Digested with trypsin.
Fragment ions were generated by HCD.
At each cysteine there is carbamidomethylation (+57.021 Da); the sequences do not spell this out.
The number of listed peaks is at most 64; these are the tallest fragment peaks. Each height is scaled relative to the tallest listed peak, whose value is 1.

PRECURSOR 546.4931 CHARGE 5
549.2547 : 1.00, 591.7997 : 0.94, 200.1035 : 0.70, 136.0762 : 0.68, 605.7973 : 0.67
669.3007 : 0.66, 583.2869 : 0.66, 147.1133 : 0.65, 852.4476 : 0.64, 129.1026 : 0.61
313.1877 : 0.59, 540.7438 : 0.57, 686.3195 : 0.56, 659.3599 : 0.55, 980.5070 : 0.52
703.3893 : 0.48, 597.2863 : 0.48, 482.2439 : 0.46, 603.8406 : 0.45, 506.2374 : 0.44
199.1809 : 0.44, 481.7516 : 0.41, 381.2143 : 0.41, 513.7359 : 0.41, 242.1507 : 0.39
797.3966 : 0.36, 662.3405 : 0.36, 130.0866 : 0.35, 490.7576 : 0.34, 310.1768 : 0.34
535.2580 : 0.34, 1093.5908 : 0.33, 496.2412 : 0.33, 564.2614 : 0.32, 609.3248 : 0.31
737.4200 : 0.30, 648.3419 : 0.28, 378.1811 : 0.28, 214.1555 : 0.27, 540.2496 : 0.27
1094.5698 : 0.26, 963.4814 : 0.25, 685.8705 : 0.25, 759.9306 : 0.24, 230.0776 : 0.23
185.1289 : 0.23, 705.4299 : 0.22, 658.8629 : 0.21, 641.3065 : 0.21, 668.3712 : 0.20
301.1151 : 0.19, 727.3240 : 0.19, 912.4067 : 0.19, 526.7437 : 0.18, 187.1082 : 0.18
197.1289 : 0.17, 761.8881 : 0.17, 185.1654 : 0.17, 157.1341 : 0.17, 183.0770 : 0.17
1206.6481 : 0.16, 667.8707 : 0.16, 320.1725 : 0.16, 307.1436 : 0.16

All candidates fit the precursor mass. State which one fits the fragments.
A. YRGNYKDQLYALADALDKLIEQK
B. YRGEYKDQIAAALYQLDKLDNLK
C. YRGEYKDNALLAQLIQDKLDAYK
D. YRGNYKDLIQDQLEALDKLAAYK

C fits best. Looking at matched b and y ions, we get 2 for A, 6 for B, 23 for C and 4 for D.

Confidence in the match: 99%
Peaks accounted for: 129.1026 (y1-H2O) | 130.0866 (y1-NH3) | 136.0762 (Imm-Y) | 147.1133 (y1) | 157.1341 (internal AL-CO) | 185.1289 (internal AL) | 200.1035 (internal AQ) | 214.1555 (internal QL-CO) | 230.0776 (internal DN) | 242.1507 (internal QL) | 301.1151 (internal DNA) | 310.1768 (y2) | 313.1877 (internal LAQ) | 320.1725 (b2) | 381.2143 (y3) | 481.7516 (y8-H2O^2) | 482.2439 (y8-NH3^2) | 490.7576 (y8^2) | 496.2412 (y4) | 506.2374 (b4) | 513.7359 (b8^2) | 540.2496 (b9-H2O^2) | 540.7438 (b9-NH3^2) | 549.2547 (b9^2) | 597.2863 (b10-NH3^2) | 603.8406 (y10^2) | 605.7973 (b10^2) | 609.3248 (y5) | 641.3065 (a5) | 658.8629 (y11-H2O^2) | 659.3599 (y11-NH3^2) | 662.3405 (b11^2) | 667.8707 (y11^2) | 668.3712 (y11^2+i) | 669.3007 (b5) | 703.3893 (y12^2) | 737.4200 (y6) | 759.9306 (y13^2) | 761.8881 (b13^2) | 797.3966 (b6) | 852.4476 (y7) | 963.4814 (y8-NH3) | 980.5070 (y8) | 1093.5908 (y9)